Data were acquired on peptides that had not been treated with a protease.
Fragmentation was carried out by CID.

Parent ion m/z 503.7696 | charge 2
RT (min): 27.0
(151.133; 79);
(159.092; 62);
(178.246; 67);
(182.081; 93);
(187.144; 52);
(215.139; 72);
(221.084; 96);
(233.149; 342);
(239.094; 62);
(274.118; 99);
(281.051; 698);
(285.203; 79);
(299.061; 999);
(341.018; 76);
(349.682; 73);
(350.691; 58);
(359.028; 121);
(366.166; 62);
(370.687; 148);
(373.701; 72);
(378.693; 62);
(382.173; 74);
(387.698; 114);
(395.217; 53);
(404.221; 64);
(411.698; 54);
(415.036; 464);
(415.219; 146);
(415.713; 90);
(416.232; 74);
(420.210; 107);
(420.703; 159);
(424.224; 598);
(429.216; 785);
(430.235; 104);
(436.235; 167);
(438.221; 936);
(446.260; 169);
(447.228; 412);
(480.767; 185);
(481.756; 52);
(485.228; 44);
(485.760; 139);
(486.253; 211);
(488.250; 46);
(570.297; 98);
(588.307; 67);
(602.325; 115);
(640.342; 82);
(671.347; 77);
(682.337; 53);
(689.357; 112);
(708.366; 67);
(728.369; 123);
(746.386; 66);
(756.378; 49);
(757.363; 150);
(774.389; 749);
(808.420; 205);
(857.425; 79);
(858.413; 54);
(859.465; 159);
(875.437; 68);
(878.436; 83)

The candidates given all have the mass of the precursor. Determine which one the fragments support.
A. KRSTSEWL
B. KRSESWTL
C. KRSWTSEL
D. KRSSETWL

Best fit: B
The matched b and y ions number 6 for A, 8 for B, 6 for C and 6 for D.

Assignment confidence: confident
What each peak is: 159.092 = Imm-W | 215.139 = y2-18 | 233.149 = y2 | 285.203 = b2 | 378.693 = b6-18^2+ | 387.698 = b6^2+ | 429.216 = b7-18^2+ | 438.221 = b7^2+ | 488.250 = y4-18 | 570.297 = b5-18 | 588.307 = b5 | 756.378 = b6-18 | 757.363 = b6-17 | 774.389 = b6 | 857.425 = b7-18 | 858.413 = b7-17 | 875.437 = b7 | 878.436 = y7